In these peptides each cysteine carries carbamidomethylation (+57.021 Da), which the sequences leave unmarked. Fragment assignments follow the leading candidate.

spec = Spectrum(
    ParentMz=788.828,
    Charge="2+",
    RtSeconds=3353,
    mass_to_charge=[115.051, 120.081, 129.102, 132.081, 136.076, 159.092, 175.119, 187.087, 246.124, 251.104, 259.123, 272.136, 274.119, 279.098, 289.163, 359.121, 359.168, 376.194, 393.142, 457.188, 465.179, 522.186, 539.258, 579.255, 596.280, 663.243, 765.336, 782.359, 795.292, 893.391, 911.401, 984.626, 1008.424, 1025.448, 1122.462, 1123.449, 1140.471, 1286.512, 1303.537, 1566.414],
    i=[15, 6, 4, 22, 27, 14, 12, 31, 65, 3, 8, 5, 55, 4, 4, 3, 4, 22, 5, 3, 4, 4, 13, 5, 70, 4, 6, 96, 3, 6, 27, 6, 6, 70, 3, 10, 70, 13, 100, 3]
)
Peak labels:
y1 +R 175.119
y2 +N 289.163
y3 +S 376.194
y4 +Y 539.258
y5 +G 596.280
y6 +W 782.359
y7 +E 911.401
y8 +N 1025.448
y9 +D 1140.471
y10 +Y 1303.537
b2 +SW 274.119
b6 795.292
y2-NH3 272.136
y3-NH3 359.168
y5-NH3 579.255
y6-NH3 765.336
y7-H2O 893.391
y8-NH3 1008.424
y9-H2O 1122.462
y9-NH3 1123.449
y10-NH3 1286.512
a2 246.124
internal-YS 251.104
internal-YD 279.098
internal-DNE 359.121
internal-YDN 393.142
internal-WYD 465.179
internal-YDNE 522.186
imm. Y 136.076
imm. W 159.092
Proposed peptide: SWYDNEWGYSNR (prob. 0.99)
Mods: none
Formula: C71H89N19O23
Monoisotopic mass: 1575.6379 Da
Explained intensity: 88%
Bond coverage: 10 of 11
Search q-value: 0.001
Observed mass: 1575.641 Da
Termini: one end was not made by the enzyme
Residues whose order the peaks leave open: S1-W2

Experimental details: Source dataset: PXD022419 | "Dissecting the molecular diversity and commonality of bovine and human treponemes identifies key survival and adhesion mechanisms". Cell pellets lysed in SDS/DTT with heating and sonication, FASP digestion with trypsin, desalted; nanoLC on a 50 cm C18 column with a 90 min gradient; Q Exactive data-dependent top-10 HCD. Experimental condition: organism: Treponema phagedenis; material: cell pellet. The proteins were cleaved with trypsin. Spectra from Q Exactive.